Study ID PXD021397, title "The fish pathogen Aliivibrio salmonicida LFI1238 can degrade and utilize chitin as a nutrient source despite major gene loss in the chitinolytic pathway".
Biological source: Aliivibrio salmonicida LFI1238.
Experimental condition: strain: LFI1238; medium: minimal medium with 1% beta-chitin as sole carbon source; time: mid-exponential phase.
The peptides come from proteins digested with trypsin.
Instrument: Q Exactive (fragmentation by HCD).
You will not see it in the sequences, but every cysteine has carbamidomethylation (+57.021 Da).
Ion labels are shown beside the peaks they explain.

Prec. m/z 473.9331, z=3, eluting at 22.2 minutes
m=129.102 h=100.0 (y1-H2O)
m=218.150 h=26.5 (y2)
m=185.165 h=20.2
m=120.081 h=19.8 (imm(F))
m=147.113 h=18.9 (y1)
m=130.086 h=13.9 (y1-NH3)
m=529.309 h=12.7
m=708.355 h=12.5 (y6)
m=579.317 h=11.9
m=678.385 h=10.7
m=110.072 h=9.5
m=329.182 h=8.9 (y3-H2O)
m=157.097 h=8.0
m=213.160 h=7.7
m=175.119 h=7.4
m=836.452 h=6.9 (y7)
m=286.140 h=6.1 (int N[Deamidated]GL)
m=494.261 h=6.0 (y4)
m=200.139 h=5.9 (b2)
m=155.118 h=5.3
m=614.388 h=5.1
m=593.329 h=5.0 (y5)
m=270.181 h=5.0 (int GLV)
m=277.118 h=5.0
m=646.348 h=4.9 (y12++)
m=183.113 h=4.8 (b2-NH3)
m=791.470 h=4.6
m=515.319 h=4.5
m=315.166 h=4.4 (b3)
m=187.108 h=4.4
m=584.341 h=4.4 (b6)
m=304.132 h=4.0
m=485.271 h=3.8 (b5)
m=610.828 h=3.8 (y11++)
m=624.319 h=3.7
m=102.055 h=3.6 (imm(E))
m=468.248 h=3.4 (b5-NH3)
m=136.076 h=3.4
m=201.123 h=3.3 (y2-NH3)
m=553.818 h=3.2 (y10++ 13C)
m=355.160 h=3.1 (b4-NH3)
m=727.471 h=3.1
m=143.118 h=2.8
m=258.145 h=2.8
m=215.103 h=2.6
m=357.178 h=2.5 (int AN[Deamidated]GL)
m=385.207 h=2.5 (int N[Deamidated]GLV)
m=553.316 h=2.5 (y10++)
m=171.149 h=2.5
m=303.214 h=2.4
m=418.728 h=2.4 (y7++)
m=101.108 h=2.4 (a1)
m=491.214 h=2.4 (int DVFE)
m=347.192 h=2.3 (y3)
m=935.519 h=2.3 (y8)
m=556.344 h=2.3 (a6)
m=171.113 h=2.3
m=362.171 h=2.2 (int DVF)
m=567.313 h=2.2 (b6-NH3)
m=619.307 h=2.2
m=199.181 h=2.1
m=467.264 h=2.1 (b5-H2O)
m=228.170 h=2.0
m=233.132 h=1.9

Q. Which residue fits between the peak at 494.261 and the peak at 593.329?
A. Gap: 99.068 | Match: valine (V) | Residue mass: 99.068

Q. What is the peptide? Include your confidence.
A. KAN[Deamidated]GLVKDVFEAK
Conf.: confident, 99%
Other possibilities: none